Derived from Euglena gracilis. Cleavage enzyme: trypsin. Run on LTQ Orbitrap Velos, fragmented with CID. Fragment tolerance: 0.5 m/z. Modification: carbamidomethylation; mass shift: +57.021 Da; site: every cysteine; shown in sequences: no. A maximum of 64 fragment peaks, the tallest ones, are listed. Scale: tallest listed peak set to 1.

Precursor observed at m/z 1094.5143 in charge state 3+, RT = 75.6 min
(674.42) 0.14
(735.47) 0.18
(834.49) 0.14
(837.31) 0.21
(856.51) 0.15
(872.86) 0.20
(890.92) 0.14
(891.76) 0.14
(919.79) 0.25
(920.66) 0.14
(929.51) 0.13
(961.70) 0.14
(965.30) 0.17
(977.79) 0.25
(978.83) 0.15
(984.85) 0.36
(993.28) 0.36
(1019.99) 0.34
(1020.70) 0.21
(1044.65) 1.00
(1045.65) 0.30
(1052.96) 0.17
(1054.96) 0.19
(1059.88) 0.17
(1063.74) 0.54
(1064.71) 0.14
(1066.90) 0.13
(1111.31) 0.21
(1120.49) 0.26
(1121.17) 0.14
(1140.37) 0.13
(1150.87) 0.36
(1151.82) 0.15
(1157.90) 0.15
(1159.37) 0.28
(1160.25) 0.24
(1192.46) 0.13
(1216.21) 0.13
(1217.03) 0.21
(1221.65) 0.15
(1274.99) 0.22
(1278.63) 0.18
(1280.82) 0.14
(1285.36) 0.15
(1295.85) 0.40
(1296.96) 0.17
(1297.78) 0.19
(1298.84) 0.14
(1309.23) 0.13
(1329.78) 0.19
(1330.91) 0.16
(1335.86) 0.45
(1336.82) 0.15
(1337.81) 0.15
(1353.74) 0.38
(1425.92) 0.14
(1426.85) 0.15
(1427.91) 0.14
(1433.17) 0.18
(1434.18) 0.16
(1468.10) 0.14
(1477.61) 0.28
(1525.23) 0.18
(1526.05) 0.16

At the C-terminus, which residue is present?
That is lysine (K).

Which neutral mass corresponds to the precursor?
Taking the proton mass 1.00728 off the m/z and then multiplying by 3 gives 3280.521 Da.

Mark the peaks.
919.79 y9 | 1063.74 y11 +GS | 1335.86 y15 | 837.31 y18²⁺ +HSL | 872.86 y19²⁺ +A | 993.28 y21²⁺ +QI | 1066.90 y22²⁺ +F | 1159.37 y24²⁺ +QG | 1295.85 y26²⁺ +CL | 1297.78 b11 | 1425.92 b12 +Q | 1059.88 b20²⁺ | 834.49 b7-H2O | 674.42 b6-H2O or y6 | 920.66 y9 iso1 | 1064.71 y11 iso1 | 1298.84 b11 iso1 | 1336.82 y15 iso1 | 1426.85 b12 iso1

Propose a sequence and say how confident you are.
EAESCDCLQGFQIAHSLGGGTGSGMGTLLISK
Assignment confidence: confident, 99%
Close rivals: none

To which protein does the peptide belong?
Tubulin beta chain (TUBB, P12457), residues 121 to 152; the same sequence is also encoded elsewhere (other genes: 1).

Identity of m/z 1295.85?
m/z 1295.85, ion y26²⁺, the last 26 residues (CLQGFQIAHSLGGGTGSGMGTLLISK), charge 2+.